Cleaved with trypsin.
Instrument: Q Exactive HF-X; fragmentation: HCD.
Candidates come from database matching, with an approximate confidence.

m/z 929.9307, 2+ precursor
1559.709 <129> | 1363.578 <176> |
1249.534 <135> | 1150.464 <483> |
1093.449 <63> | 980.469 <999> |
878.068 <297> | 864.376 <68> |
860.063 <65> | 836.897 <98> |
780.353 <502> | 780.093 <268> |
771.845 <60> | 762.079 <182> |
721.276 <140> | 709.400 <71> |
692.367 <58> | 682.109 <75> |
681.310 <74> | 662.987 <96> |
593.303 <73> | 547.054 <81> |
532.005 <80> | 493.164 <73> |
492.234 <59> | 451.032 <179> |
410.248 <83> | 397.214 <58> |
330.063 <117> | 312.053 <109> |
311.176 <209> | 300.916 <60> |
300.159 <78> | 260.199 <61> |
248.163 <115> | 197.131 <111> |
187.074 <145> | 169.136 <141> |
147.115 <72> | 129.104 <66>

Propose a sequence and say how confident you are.
GELPVNVGNDEQDEDTK
Conf.: very strong

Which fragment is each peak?
147.115 y1 | 248.163 y2 | 492.234 y4 | 864.376 y7 | 1093.449 y9 | 1150.464 y10 | 1249.534 y11 | 1363.578 y12 | 1559.709 y14 | 780.353 y14^2 | 836.897 y15^2 | 187.074 b2 | 300.159 b3 | 397.214 b4 | 709.400 b7 | 129.104 y1-H2O | 771.845 y14-NH3^2 | 593.303 b6-NH3 | 692.367 b7-NH3 | 311.176 int(PVN) | 410.248 int(PVNV)

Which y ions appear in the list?
y1, y2, y4, y7, y9, y10, y11, y12, y14 and y15.

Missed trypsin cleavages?
Missed sites: 0.